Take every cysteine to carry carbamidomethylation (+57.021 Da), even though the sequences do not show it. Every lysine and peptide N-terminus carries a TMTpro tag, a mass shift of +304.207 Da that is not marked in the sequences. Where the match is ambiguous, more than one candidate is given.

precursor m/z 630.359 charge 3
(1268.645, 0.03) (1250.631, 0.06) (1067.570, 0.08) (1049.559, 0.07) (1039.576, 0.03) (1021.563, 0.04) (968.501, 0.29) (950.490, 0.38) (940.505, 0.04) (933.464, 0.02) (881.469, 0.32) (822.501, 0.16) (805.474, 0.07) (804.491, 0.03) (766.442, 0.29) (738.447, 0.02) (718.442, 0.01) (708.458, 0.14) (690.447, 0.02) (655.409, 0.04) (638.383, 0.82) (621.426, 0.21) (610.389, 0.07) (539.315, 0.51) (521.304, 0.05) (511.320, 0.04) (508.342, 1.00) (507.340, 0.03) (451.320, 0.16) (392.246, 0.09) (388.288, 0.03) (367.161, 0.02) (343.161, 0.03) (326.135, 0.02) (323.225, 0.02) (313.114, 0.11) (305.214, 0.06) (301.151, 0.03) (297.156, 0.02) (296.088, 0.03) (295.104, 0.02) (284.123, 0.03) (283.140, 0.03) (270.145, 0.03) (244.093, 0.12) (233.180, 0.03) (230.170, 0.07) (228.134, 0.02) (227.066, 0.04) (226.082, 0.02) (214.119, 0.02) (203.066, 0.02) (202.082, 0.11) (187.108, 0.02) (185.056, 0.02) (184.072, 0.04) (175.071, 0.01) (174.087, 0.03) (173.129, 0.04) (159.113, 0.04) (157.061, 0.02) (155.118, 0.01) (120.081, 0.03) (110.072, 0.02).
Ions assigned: Imm-F (120.081) | internal SV-CO (159.113) | internal NS-CO (174.087) | internal DS-CO (175.071) | internal NS-H2O (184.072) | internal DS-H2O (185.056) | internal SV (187.108) | internal NS (202.082) | internal DS (203.066) | internal VN (214.119) | internal VQ (228.134) | internal QD (244.093) | internal SVN-H2O (283.140) | internal SVN (301.151) | intact tag (305.214) | internal VQD (343.161) | b1 (392.246) | y1 (451.320) | y2 (508.342) | a2 (511.320) | b2-H2O (521.304) | b2 (539.315) | a3 (610.389) | y3 (621.426) | b3 (638.383) | y4-H2O (690.447) | y4 (708.458) | a4 (738.447) | b4 (766.442) | y5-H2O (804.491) | y5-NH3 (805.474) | y5 (822.501) | b5 (881.469) | a6 (940.505) | b6-H2O (950.490) | b6 (968.501) | a7 (1039.576) | b7-H2O (1049.559) | b7 (1067.570) | b9-H2O (1250.631) | b9 (1268.645)
Sequence: SFVQDSVNSLGK (0.99)
Modifications: only the fixed ones
Molecular formula: C71[13C]14H139N17[15N]4O26
Theoretical neutral mass: 1888.0551 Da
Bonds covered: 11 of 11
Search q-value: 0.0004
From protein: Ankyrin-3 isoform X22 (ANK3, A0A9F5N0V8)
Species: Python bivittatus

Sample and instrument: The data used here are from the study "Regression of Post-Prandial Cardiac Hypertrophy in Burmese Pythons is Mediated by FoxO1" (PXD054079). Taxonomy: Python bivittatus. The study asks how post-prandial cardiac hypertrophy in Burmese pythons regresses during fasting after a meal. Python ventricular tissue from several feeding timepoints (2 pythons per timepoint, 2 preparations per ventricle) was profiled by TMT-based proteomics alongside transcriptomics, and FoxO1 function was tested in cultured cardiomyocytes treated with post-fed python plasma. Experimental condition: material: heart ventricle tissue; mixed: pooled feeding timepoints (TMT multiplex). Peptides were produced with trypsin as the protease. The peptides were measured on Q Exactive HF-X. Peaks come from MaxQuant's processed lists, in which most multiply charged fragments are given as 1+.